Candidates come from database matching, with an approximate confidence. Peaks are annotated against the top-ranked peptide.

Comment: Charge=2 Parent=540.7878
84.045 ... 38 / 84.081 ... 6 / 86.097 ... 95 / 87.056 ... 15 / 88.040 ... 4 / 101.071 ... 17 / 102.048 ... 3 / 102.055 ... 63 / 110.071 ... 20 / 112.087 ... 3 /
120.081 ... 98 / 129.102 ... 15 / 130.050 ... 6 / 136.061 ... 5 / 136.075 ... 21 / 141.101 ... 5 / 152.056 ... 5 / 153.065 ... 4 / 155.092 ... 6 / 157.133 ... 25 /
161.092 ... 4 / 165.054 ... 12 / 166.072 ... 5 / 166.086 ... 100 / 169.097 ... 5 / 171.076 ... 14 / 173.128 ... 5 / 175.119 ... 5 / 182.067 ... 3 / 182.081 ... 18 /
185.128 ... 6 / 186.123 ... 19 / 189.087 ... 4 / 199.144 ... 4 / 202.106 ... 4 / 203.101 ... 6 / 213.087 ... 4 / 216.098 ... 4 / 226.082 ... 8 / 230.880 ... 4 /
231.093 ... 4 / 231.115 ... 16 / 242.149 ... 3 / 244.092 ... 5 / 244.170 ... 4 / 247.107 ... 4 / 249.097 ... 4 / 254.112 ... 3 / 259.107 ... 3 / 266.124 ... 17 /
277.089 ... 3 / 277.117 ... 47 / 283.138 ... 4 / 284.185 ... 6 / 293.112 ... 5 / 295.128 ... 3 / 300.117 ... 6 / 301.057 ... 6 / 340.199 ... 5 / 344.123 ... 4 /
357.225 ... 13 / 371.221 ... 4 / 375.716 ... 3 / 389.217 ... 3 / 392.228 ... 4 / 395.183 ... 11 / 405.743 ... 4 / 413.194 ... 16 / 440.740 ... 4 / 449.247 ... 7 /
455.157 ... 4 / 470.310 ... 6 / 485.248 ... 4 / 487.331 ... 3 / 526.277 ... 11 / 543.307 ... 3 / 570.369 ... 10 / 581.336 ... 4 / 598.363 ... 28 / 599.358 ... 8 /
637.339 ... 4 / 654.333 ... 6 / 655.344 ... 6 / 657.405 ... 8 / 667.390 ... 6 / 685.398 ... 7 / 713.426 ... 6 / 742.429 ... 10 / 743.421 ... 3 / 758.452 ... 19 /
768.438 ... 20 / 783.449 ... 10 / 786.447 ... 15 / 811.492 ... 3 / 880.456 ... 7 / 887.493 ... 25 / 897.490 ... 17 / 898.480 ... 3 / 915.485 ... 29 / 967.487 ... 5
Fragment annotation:
y1	166.086
immonium F	120.081
immonium L/I	86.097
immonium E	102.055
y2-H2O	277.117
immonium E-H2O	84.045
b8	915.485
b5	598.363
a8	887.493
b7-H2O	768.438
a7	758.452
immonium Q	101.071
b8-H2O	897.490
b7	786.447
internal ST-H2O	171.076
b3	357.225
a5	570.369
a6	657.405
y7	880.456
b6	685.398
b8-H2O++	449.247
b4	470.310
b6-H2O	667.390
y8	967.487
b3-NH3	340.199
a2	173.128
internal QS	216.098
internal ST-CO	161.092
internal ST	189.087
b5-NH3	581.336
internal LQ	242.149
y2	295.128
immonium R-NH3	112.087
Possible peptides:
#1 LSRLQSTEF	secure
Mods: none | Precursor error: -0.1 ppm | Explained intensity: 61% | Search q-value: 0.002 | From protein: Dematin (DMTN, Q08495) | Organism: Homo sapiens | Neutral mass: 1079.561 Da | Order not shown by the fragments: none

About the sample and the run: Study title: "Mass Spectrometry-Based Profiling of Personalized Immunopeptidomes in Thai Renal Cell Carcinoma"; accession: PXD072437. The sample was obtained from Homo sapiens. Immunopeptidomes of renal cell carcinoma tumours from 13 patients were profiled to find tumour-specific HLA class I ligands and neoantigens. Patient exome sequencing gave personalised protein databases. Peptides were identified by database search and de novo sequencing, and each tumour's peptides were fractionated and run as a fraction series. Experimental condition: material: kidney tumour tissue; clinical group: renal cell carcinoma; extract: HLA class I immunopeptides (W6/32 immunoprecipitation); fraction: 2. Which protease was used? None; the peptides were measured undigested. These spectra were measured on Q Exactive HF.